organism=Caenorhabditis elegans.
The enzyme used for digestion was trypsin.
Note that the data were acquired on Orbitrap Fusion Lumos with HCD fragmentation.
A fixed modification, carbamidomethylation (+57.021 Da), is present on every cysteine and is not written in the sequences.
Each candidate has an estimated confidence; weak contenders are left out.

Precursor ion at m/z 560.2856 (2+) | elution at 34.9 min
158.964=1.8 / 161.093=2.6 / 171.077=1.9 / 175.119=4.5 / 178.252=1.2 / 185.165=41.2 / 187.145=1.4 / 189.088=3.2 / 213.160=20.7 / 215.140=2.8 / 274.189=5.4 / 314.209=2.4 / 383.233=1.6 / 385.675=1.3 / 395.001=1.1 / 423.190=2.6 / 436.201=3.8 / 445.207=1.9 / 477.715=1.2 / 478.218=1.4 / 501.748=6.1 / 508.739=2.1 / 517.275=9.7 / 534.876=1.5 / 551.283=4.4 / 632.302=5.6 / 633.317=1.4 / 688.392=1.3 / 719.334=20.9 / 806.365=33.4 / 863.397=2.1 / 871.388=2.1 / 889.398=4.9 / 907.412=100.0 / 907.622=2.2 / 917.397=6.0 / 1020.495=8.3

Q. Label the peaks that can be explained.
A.
175.119	y1+ +R
274.189	y2+ +V
517.275	y4+ +NE
632.302	y5+ +D
719.334	y6+ +S
806.365	y7+ +S
907.412	y8+ +T
1020.495	y9+ +L
213.160	b2+ +VL
314.209	b3+ +T
889.398	y8-H2O+
445.207	y8-H2O++
501.748	y9-H2O++
383.233	b4-H2O+
185.165	a2+
551.283	p-H2O++
161.093	int(TS-CO)
171.077	int(TS-H2O)
187.145	int(LT-CO)
189.088	int(TS)
215.140	int(LT)

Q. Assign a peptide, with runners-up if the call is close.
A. VLTSSDNEVR
Confidence in the match: 0.99

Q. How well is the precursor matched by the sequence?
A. The error is -0.1 ppm, given a calculated m/z of 560.2857.

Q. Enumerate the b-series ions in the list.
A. b2 and b3.

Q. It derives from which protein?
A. DUF7087 domain-containing protein (CELE_F17E9.5, O61521), residues 75 to 84.

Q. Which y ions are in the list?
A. y1, y2, y4, y5, y6, y7, y8 and y9.